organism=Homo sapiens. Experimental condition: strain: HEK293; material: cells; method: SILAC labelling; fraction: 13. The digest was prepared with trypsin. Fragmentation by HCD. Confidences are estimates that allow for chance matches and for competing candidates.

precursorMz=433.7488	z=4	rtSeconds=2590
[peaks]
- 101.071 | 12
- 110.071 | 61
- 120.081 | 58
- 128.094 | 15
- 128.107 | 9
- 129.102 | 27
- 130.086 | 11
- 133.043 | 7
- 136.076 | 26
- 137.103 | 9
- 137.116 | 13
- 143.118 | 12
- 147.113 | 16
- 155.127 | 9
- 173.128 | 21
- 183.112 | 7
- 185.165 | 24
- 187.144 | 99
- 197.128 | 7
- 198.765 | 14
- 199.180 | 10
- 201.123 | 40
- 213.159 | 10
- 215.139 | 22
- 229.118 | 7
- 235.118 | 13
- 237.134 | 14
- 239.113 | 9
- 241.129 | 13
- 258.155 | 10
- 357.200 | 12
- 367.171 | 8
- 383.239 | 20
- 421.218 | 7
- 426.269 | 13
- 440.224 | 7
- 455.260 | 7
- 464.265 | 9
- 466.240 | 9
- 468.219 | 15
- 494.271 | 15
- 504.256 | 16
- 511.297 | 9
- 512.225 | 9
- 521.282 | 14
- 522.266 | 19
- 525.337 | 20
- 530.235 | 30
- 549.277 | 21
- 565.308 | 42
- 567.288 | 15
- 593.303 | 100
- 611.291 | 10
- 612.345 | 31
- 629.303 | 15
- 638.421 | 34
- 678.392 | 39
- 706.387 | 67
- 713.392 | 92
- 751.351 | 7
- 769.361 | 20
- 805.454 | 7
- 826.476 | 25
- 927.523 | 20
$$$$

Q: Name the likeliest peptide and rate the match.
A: TRYTALVTLTTQHVK
Estimated confidence: very high, 99%

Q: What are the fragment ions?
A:
147.113,y_1
383.239,y_3
511.297,y_4
612.345,y_5
713.392,y_6
357.200,y_6²⁺
826.476,y_7
927.523,y_8
464.265,y_8²⁺
258.155,b_2
421.218,b_3
522.266,b_4
593.303,b_5
706.387,b_6
805.454,b_7
129.102,y_1-H2O
130.086,y_1-NH3
494.271,y_4-NH3
455.260,y_8-H2O²⁺
241.129,b_2-NH3
504.256,b_4-H2O
565.308,a_5
678.392,a_6
173.128,internal-VT-CO
183.112,internal-VT-H2O
185.165,internal-LV-CO
187.144,internal-TL-CO
197.128,internal-TL-H2O
201.123,internal-VT
213.159,internal-LV
215.139,internal-TL
237.134,internal-HV
367.171,internal-TQH
466.240,internal-TQHV
468.219,internal-TTQH
101.071,imm Q
110.071,imm H
136.076,imm Y

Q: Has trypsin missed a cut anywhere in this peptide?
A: 1, on the C-terminal side of R2.